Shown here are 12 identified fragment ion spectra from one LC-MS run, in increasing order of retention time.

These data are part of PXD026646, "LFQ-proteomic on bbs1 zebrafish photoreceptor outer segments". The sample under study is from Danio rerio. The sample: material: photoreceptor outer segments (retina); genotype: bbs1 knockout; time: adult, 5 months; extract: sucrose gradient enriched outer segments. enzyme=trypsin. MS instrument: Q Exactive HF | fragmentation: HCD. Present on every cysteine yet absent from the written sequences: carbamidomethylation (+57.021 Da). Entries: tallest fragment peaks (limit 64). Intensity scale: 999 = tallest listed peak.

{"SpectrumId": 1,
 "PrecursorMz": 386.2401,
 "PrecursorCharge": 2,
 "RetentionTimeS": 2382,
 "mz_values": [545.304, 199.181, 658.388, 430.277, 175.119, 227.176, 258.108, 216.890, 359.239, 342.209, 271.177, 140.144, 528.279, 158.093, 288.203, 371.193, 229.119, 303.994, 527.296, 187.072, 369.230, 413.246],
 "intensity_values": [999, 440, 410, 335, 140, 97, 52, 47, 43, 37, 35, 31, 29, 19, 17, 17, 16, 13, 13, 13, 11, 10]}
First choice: ILDAALR
Reliability: near certain, 99%
Lower-ranked matches: none in contention
Share of listed intensity explained: 95% | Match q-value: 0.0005
What each peak is:
158.09,y1-NH3
175.12,y1
187.07,int. DA
199.18,a2
227.18,b2
229.12,int. LD
258.11,int. DAA
271.18,y2-NH3
288.20,y2
359.24,y3
371.19,int. LDAA
430.28,y4
527.30,y5-H2O
528.28,y5-NH3
545.30,y5
658.39,y6

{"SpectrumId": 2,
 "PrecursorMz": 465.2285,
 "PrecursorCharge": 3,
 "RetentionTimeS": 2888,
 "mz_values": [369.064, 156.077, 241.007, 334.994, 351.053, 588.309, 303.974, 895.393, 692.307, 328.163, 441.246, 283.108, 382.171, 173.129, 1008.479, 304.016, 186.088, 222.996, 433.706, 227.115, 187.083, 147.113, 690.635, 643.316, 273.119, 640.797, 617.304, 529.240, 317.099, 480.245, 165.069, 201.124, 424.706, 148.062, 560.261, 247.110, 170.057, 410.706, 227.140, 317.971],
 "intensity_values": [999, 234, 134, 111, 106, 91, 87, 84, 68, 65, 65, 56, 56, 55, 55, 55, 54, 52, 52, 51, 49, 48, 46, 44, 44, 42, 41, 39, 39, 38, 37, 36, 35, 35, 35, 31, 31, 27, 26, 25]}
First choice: LSGQLDYHGFEK
Reliability: very likely, 90%
Lower-ranked matches: none in contention
Share of listed intensity explained: 15% | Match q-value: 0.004
What each peak is:
147.11,y1
173.13,a2
201.12,b2
382.17,y6-NH3 2+
480.25,y4
560.26,y9-NH3 2+
617.30,y5
640.80,y11 2+
895.39,y7
1008.48,y8

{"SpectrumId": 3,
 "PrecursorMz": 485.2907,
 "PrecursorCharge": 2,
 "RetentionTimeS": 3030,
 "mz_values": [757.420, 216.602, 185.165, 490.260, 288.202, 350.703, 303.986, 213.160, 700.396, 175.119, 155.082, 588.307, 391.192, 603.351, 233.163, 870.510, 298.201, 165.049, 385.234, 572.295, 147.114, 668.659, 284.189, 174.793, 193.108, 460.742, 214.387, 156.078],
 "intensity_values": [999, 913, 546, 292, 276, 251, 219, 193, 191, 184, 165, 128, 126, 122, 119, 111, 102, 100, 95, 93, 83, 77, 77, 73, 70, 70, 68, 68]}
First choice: VLGPLVTDR
Reliability: near certain, 99%
Lower-ranked matches: none in contention
Share of listed intensity explained: 55% | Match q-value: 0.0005
What each peak is:
155.08,int. GP
175.12,y1
185.17,a2
213.16,b2
350.70,y6 2+
391.19,y3
490.26,y4
603.35,y5
700.40,y6
757.42,y7
870.51,y8

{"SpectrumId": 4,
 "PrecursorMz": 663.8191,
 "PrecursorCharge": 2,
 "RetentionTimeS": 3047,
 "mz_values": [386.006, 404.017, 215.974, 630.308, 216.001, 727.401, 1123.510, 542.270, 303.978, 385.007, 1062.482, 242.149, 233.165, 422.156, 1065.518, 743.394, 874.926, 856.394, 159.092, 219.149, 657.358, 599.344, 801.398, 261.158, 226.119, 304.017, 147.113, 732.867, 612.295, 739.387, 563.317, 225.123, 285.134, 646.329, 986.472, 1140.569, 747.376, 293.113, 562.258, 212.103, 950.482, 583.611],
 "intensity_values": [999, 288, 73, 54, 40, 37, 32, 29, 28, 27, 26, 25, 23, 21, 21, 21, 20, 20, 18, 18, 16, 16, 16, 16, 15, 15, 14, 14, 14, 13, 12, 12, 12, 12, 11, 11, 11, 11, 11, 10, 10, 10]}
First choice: WGPNELPAEEGK
Reliability: very likely, 90%
Lower-ranked matches: none in contention
Share of listed intensity explained: 11% | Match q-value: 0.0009
What each peak is:
147.11,y1
159.09,immonium W
542.27,y10 2+
562.26,y11-NH3 2+
612.30,y6-H2O
630.31,y6
743.39,y7
986.47,y9
1065.52,y10-H2O
1123.51,b10
1140.57,y11

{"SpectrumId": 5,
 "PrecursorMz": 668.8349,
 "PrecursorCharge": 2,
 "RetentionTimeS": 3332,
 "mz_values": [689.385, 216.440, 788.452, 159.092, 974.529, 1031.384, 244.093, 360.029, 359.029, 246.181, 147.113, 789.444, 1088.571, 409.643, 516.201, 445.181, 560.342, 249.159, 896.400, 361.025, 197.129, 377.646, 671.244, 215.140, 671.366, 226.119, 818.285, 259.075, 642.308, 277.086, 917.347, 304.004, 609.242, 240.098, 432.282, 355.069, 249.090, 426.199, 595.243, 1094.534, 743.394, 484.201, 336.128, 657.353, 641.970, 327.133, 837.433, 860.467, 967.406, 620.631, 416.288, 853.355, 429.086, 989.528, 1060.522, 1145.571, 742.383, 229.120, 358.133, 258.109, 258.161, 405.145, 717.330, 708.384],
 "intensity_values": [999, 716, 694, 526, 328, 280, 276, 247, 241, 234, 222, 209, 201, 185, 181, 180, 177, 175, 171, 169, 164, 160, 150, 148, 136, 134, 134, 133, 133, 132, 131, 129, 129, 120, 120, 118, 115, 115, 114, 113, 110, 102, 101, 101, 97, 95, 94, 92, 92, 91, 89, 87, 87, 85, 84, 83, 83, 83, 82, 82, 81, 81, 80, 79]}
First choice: EIEQEYEGLVK
Reliability: very likely, 90%
Lower-ranked matches: none in contention
Share of listed intensity explained: 9% | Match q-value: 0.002
What each peak is:
147.11,y1
215.14,a2
246.18,y2
416.29,y4
708.38,y6
837.43,y7
1094.53,y9
Probably co-isolated: M(ox)EQEHM(ox)VNWVEQSVVK [z=3] - b2 277.09, b3 405.15, y4 432.28, y5 560.34, b5 671.24, y6 689.39, y7 788.45, b6 818.29, b7 917.35, y8 974.53, y9 1088.57

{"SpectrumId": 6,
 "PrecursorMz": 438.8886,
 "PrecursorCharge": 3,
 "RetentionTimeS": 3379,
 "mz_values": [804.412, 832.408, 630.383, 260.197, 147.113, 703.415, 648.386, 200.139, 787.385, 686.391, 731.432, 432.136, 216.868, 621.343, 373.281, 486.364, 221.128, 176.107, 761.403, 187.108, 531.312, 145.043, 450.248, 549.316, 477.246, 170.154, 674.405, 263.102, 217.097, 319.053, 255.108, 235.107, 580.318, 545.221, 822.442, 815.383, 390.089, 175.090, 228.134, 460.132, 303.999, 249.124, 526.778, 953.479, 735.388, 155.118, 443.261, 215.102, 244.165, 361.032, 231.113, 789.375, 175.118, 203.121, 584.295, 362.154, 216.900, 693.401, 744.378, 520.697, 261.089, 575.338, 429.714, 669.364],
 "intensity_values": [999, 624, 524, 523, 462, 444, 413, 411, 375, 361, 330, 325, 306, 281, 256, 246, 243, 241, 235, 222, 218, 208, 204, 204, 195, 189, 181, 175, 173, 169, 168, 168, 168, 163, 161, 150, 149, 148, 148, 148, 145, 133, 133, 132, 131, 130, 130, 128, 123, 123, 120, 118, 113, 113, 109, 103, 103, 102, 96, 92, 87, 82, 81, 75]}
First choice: FDVMELHAQPK
Reliability: very likely, 90%
Lower-ranked matches: none in contention
Share of listed intensity explained: 15% | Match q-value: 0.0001
What each peak is:
147.11,y1
235.11,a2
244.17,y2
263.10,b2
443.26,y4
477.25,y8 2+
526.78,y9 2+
580.32,y5
584.30,y10 2+
693.40,y6
822.44,y7
953.48,y8

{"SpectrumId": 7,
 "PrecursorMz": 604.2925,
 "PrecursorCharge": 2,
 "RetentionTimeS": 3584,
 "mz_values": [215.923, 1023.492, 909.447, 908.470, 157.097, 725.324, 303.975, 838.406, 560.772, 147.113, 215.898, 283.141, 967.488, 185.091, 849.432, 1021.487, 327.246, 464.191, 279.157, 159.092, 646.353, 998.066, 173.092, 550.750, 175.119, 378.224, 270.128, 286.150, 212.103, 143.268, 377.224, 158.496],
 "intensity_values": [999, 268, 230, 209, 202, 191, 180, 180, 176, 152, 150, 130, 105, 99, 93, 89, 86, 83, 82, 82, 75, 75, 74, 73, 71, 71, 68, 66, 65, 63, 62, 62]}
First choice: SPNALDNWYK
Reliability: near certain, 99%
Lower-ranked matches: none in contention
Share of listed intensity explained: 39% | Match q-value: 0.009
What each peak is:
147.11,y1
157.10,a2
159.09,immonium W
185.09,b2
283.14,int. PNA
464.19,int. NWY
560.77,y9 2+
725.32,y5
838.41,y6
909.45,y7
1023.49,y8

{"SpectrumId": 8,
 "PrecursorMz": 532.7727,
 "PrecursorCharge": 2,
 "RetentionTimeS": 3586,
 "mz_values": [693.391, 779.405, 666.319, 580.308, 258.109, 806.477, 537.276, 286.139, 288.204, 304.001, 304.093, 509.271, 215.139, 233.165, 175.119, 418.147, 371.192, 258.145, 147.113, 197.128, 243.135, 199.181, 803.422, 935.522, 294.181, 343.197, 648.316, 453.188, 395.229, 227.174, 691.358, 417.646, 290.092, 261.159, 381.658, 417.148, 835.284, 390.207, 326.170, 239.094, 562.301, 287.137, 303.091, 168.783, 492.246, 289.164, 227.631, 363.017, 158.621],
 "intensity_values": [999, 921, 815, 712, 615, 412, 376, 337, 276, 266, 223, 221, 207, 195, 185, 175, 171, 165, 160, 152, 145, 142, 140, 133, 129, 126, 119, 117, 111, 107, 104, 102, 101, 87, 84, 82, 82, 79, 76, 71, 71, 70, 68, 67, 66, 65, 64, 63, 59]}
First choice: DGIIEFTNR
Reliability: near certain, 99%
Lower-ranked matches: none in contention
Share of listed intensity explained: 30% | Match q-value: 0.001
What each peak is:
175.12,y1
258.15,a3
286.14,b3
289.16,y2
390.21,y3
537.28,y4
648.32,y5-H2O
666.32,y5
779.41,y6
Probably co-isolated: GAEILANTFK [z=2] - y1 147.11, b3 258.11, y2 294.18, b4 371.19, y3 395.23, y4 509.27, y5 580.31, y6 693.39, y7 806.48, y8 935.52

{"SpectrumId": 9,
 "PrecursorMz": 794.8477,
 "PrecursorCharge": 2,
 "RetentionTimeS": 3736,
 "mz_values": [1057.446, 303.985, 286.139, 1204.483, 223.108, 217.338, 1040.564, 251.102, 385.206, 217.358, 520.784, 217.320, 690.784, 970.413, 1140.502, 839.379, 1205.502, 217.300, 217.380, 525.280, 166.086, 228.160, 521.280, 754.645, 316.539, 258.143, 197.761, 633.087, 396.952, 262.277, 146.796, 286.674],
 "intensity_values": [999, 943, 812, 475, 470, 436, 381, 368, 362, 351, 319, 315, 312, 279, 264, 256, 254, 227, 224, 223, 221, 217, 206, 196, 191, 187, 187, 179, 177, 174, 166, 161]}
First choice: ADVVM(ox)SMDSEDFVK
Reliability: very likely, 90%
Lower-ranked matches: none in contention
Share of listed intensity explained: 32% | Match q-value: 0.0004
What each peak is:
258.14,a3
286.14,b3
385.21,b4
839.38,y7
970.41,y8
1057.45,y9
1204.48,y10

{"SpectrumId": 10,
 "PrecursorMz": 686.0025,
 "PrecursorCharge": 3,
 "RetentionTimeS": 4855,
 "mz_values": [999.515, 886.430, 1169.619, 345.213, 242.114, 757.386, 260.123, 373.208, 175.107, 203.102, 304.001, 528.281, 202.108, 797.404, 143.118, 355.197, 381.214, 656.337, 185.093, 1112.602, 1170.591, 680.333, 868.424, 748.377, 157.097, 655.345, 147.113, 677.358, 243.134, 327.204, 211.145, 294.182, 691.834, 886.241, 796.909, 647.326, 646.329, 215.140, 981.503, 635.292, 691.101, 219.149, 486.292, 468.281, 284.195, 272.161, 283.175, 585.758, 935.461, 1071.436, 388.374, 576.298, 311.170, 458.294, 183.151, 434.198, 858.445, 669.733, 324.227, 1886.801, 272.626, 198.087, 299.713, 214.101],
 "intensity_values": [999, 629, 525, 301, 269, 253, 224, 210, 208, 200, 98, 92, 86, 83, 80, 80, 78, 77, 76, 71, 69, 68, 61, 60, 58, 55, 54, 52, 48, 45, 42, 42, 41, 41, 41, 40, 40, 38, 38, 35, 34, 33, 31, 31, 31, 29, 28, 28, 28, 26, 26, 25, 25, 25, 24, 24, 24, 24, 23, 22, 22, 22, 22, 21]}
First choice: QMGFPIIVVDQEQHGSDR
Reliability: very likely, 90%
Lower-ranked matches: none in contention
Share of listed intensity explained: 4% | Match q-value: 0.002
What each peak is:
434.20,y4
585.76,y10 2+
635.29,y11 2+
691.83,y12 2+
748.38,y13 2+
796.91,y14 2+
1071.44,y9
Probably co-isolated: TTGIIETQFSFK [z=2] - y1 147.11, b2 203.10, b3 260.12, y2 294.18, b4 373.21, y3 381.21, b5 486.29, y4 528.28, y5 656.34, y6 757.39, y7 886.43, y8 999.52, y9 1112.60, y10 1169.62

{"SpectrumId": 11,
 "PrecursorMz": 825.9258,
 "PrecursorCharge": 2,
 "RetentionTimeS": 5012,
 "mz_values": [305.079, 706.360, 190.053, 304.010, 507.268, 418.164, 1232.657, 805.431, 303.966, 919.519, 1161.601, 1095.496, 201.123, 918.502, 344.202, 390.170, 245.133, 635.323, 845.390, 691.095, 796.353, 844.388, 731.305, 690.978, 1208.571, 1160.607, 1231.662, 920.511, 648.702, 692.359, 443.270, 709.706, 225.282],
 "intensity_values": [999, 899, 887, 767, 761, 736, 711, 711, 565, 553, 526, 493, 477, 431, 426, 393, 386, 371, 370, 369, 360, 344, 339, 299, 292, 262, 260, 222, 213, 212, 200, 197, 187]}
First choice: MIVVLGEIGGNEEYK
Reliability: very likely, 90%
Lower-ranked matches: none in contention
Share of listed intensity explained: 17% | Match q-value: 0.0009
What each peak is:
245.13,b2
344.20,b3
390.17,y7-NH3 2+
443.27,b4
796.35,y7
1095.50,y10
1208.57,y11

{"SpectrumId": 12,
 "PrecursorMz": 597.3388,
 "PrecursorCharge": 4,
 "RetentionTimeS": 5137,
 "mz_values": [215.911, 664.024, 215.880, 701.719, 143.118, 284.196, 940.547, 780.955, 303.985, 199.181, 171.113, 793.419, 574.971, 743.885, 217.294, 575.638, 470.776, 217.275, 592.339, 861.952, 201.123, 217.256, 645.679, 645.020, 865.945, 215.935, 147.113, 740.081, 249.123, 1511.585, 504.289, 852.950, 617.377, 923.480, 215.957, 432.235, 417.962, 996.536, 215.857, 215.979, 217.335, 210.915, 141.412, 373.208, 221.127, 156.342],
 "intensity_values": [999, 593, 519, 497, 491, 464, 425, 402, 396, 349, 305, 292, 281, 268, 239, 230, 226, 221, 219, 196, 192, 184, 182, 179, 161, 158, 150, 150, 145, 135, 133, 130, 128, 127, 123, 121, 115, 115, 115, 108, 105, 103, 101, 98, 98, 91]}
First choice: GLIIGPIHVSSEDKPNELNLIK
Reliability: very likely, 90%
Lower-ranked matches: none in contention
Share of listed intensity explained: 43% | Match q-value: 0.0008
What each peak is:
143.12,a2
147.11,y1
171.11,b2
284.20,b3
470.78,y8 2+
574.97,y15 3+
592.34,y10 2+
645.02,y17 3+
664.02,y18 3+
701.72,y19 3+
743.89,y13 2+
793.42,y14 2+
852.95,y15-H2O 2+
861.95,y15 2+
940.55,y8